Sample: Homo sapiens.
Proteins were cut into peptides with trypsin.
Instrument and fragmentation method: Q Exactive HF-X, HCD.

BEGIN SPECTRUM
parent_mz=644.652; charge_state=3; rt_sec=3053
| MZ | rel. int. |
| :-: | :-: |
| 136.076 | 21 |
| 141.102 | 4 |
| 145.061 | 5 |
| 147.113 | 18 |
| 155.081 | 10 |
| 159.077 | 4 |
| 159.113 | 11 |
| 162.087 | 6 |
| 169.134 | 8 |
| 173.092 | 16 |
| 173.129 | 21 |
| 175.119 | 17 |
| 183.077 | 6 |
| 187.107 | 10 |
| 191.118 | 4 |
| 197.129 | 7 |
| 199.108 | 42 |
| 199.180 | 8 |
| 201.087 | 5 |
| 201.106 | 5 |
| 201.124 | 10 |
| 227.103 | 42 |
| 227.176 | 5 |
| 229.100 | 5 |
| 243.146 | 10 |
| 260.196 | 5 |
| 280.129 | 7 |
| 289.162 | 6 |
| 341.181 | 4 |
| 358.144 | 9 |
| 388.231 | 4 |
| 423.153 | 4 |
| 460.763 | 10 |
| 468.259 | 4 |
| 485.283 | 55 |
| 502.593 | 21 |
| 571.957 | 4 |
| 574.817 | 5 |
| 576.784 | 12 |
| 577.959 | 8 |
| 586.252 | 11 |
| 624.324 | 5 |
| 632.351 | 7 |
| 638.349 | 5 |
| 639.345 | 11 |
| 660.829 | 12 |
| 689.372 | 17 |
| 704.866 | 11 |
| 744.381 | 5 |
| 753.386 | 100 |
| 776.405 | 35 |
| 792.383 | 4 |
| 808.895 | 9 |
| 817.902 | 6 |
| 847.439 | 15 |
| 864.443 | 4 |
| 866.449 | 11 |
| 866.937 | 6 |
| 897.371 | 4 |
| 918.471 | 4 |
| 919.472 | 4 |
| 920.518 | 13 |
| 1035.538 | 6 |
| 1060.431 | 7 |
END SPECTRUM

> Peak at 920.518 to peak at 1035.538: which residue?
Taking the difference yields 115.020, in agreement with aspartate (D), residue mass 115.027.

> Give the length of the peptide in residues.
18 residues.

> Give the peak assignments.
y1 (147.113); y2 (260.196); y6 (638.349); y9 (920.518); y9(2+) (460.763); y10 (1035.538); y11(2+) (574.817); y12(2+) (639.345); y13(2+) (704.866); y14(2+) (753.386); y15(2+) (817.902); y16(3+) (577.959); b2 (201.087); y14-H2O(2+) (744.381); y15-H2O(2+) (808.895); b2-H2O (183.077); b3-H2O (280.129); a2 (173.092); internal-EPM (358.144); internal-PMELD (586.252); immonium Y (136.076)

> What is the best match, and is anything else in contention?
EAPEPMELDGPKGTGYIK (prob. 0.99)